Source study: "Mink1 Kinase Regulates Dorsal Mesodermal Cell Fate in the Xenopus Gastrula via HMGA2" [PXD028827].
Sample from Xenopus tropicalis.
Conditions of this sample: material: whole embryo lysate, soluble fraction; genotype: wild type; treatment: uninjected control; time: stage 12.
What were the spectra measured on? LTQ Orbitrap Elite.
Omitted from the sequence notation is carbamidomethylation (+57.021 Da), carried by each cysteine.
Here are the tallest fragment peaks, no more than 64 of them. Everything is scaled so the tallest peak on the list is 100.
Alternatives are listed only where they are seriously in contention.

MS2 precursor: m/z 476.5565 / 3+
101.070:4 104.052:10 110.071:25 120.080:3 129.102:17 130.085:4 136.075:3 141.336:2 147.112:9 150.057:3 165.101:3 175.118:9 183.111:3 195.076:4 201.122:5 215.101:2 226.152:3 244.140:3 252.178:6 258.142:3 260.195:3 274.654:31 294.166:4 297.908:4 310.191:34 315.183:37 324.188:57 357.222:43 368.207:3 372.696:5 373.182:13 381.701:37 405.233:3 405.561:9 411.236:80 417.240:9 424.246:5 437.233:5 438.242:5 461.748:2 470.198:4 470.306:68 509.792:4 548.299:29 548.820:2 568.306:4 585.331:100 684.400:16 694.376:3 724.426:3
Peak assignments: {"175.118": "y1 +R", "568.306": "y4 +LLS(ph)", "294.166": "b2 +HR", "373.182": "b6^2", "244.140": "y2-H3PO4", "357.222": "y3-H3PO4", "470.306": "y4-H3PO4", "585.331": "y5-H3PO4", "684.400": "y6-H3PO4", "548.299": "b5-H3PO4", "274.654": "b5-H3PO4^2", "324.188": "b6-H3PO4^2", "381.701": "b7-H3PO4^2", "438.242": "b8-H3PO4^2", "215.101": "int. VD", "110.071": "H immonium"}
Matches:
1) HRGS(ph)KVDLLS(ph)R	99%
Chemical formula: C53H96N20O22P2; Intensity explained: 60%; Stretches of unproven order: H1-R2, G3-V6, L8-S10